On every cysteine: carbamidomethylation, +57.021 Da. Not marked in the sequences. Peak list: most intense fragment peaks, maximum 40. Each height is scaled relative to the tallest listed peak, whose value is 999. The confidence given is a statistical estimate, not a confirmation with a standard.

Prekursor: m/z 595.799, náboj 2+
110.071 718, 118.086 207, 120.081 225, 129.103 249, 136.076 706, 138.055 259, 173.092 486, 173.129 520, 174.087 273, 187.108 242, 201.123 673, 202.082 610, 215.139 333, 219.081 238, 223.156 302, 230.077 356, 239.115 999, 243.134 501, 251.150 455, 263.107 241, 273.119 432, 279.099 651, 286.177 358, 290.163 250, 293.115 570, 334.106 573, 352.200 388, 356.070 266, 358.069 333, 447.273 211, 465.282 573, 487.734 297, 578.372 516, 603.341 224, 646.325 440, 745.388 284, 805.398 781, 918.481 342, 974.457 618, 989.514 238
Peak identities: 603.341 y5 | 805.398 y7 | 918.481 y8 | 989.514 y9 | 202.082 b2 | 273.119 b3 | 129.103 y1-18 | 174.087 a2
Match: NSAISDIEVDK, moderate, 75%
Observed mass: 1189.583 Da

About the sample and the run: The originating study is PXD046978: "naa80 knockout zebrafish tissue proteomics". Species: Danio rerio. Recorded for this sample: material: gut; genotype: wild type. The protease here was trypsin. Fragmentation by HCD; spectra measured on Orbitrap Exploris 480.